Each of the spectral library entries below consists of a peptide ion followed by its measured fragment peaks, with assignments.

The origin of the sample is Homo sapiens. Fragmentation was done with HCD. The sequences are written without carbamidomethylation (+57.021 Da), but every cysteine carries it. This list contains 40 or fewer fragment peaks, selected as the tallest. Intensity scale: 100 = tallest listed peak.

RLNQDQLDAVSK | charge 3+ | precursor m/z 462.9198
129.104 28 y1-H2O
130.088 9 y1-NH3
147.115 16 y1
169.136 10
187.074 10 int. DA
197.131 14
216.137 14 y2-H2O
223.066 7
226.085 10
227.070 10
229.121 8 int. LD
234.148 76 y2
242.202 15 a2
244.096 14 int. QD
270.197 33 b2
286.143 8 int. DAV
300.160 16 int. LDA
333.219 19 y3
356.246 10 a3
359.033 25
367.214 8 b3-NH3
384.241 63 b3
401.267 46
404.256 36 y4
411.193 10
484.305 10 a4
495.277 8 b4-NH3
501.274 8 y5-H2O
512.301 46 b4
519.285 100 y5
525.294 9
610.305 21 b5-NH3
627.329 70 b5
632.370 63 y6
644.357 15
737.382 8 b6-H2O
738.365 15 b6-NH3
743.403 27 y7-NH3
755.390 49 b6
760.433 16 y7
Confidence: 0.99